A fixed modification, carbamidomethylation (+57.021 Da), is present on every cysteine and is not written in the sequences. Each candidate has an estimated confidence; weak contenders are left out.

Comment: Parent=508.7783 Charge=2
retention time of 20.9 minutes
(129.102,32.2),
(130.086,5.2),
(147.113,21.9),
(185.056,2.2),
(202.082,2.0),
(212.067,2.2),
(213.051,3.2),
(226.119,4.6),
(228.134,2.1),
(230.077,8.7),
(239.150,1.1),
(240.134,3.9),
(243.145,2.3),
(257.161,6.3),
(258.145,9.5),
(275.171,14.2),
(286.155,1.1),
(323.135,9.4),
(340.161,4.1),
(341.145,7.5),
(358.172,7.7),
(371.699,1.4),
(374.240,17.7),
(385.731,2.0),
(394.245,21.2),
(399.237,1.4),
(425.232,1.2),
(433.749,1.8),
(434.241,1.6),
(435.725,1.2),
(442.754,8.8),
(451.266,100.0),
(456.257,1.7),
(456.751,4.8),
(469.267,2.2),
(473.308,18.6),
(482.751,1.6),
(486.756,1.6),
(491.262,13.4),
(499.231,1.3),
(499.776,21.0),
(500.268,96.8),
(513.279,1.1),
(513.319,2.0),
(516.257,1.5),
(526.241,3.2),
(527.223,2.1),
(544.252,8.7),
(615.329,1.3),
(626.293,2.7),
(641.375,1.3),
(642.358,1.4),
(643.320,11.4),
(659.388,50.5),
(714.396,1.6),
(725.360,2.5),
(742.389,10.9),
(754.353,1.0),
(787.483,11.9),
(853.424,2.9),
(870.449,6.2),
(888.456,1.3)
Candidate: DNKWVVQK (confidence 0.99)
PTMs: none
Backbone bonds with an ion: 7 of 7
Marked peaks: 129.102 -> y1-H2O | 130.086 -> y1-NH3 | 147.113 -> y1 | 202.082 -> a2 | 212.067 -> b2-H2O | 213.051 -> b2-NH3 | 228.134 -> int(VQ) | 230.077 -> b2 | 243.145 -> int(NK) | 257.161 -> y2-H2O | 258.145 -> y2-NH3 | 275.171 -> y2 | 286.155 -> int(WV) | 340.161 -> b3-H2O | 341.145 -> b3-NH3 | 358.172 -> b3 | 371.699 -> b6²⁺ | 374.240 -> y3 | 385.731 -> y6-NH3²⁺ | 394.245 -> y6²⁺ | 435.725 -> b7²⁺ | 442.754 -> y7-NH3²⁺ | 451.266 -> y7²⁺ | 473.308 -> y4 | 499.776 -> parent-H2O²⁺ | 500.268 -> parent-NH3²⁺ | 513.279 -> int(WVVQ) | 513.319 -> int(KWVV) | 516.257 -> a4 | 526.241 -> b4-H2O | 527.223 -> b4-NH3 | 544.252 -> b4 | 615.329 -> a5 | 626.293 -> b5-NH3 | 642.358 -> y5-NH3 | 643.320 -> b5 | 659.388 -> y5 | 714.396 -> a6 | 725.360 -> b6-NH3 | 742.389 -> b6 | 787.483 -> y6 | 853.424 -> b7-NH3 | 870.449 -> b7

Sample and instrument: Conditions of this sample: run type: standard. Peptides were fragmented with HCD. No biological sample was used; the peptides were synthesised.